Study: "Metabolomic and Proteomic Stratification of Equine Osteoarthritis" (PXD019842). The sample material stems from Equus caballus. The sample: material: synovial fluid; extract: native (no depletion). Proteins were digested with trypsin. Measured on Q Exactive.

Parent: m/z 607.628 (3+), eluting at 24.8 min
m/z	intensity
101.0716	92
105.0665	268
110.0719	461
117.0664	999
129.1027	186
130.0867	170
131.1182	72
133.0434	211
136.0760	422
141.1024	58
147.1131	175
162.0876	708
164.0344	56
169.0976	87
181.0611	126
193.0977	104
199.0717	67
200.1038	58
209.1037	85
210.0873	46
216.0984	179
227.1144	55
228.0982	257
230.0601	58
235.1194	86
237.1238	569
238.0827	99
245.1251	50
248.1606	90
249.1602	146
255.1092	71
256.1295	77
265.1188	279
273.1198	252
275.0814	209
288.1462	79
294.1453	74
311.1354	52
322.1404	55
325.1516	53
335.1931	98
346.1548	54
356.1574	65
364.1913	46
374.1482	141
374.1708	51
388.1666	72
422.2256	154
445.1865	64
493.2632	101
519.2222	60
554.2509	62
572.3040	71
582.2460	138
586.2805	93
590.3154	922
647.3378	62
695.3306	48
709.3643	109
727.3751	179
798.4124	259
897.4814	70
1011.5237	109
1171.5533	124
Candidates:
#1 [+57.0215]-SQTYIC[+57.0215]NVAHPASSTK (0.70)
#2 something else (0.30)
Peak labels:
m/z 101.0716: immonium Q
m/z 110.0719: immonium H
m/z 117.0664: a1+
m/z 129.1027: y1-H2O+
m/z 130.0867: y1-NH3+
m/z 133.0434: immonium C(cam)
m/z 136.0760: immonium Y
m/z 141.1024: internal-PA-CO
m/z 147.1131: y1+
m/z 169.0976: internal-PA
m/z 209.1037: internal-AH
m/z 235.1194: internal-HP
m/z 237.1238: internal-TY-CO
m/z 245.1251: a2+
m/z 248.1606: y2+
m/z 255.1092: b2-H2O+
m/z 256.1295: internal-PAS
m/z 265.1188: internal-TY
m/z 273.1198: b2+
m/z 275.0814: internal-C[+57.0215]N
m/z 335.1931: y3+
m/z 356.1574: b3-H2O+
m/z 364.1913: y7++
m/z 374.1482: internal-C[+57.0215]NV
m/z 374.1708: b3+
m/z 388.1666: internal-IC[+57.0215]N
m/z 422.2256: y4+
m/z 445.1865: internal-C[+57.0215]NVA
m/z 493.2632: y5+
m/z 519.2222: b4-H2O+
m/z 572.3040: y6-H2O+
m/z 586.2805: y11++
m/z 590.3154: y6+
m/z 709.3643: y7-H2O+
m/z 727.3751: y7+
m/z 798.4124: y8+
m/z 897.4814: y9+
m/z 1011.5237: y10+
m/z 1171.5533: y11+